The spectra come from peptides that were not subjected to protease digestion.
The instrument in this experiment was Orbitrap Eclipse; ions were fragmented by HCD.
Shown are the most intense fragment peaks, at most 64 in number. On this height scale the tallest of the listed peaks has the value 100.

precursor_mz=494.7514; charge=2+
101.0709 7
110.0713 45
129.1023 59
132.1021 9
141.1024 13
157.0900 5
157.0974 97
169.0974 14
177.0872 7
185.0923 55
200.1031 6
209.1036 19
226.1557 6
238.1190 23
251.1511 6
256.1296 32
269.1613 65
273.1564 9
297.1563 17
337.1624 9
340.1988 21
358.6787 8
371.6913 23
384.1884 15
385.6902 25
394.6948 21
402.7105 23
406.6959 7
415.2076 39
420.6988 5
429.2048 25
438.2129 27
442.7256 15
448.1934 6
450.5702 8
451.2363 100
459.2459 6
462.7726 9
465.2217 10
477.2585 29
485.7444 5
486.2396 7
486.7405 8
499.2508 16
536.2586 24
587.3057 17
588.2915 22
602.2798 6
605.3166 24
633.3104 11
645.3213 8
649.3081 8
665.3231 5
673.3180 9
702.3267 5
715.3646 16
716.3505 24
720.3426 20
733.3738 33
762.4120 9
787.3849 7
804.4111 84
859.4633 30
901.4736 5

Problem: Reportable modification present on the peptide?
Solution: No, nothing to report.

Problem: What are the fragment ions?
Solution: 451.2363 y8^2, 157.0974 a2, 804.4111 y7, 269.1613 y2, 185.0923 b2, 110.0713 immonium H, 733.3738 y6, 256.1296 b3, 477.2585 y4, 429.2048 b8^2, 716.3505 y6-NH3, 605.3166 y5, 238.1190 b3-H2O, 402.7105 y7^2, 588.2915 y5-NH3, 340.1988 y3, 720.3426 b7, 209.1036 int. HA, 297.1563 int. PAQ, 442.7256 y8-NH3^2, 384.1884 b4, 169.0974 int. PA, 141.1024 int. PA-CO, 633.3104 int. PAQQHA, 465.2217 int. AQQH, 132.1021 y1, 337.1624 int. QHA, 649.3081 b6, 358.6787 y6-NH3^2, 486.7405 precursor-NH3^2 isotope, 101.0709 immonium Q, 787.3849 y7-NH3, 486.2396 precursor-NH3^2, 459.2459 y4-H2O, 200.1031 int. AQ, 251.1511 y2-H2O, 485.7444 precursor-H2O^2, 901.4736 y8, 702.3267 b7-H2O

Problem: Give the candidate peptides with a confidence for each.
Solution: SPAQQHAHL - confident, 99%

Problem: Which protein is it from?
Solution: WW domain-containing transcription regulator protein 1 (WWTR1, Q9GZV5), residues 105 to 113.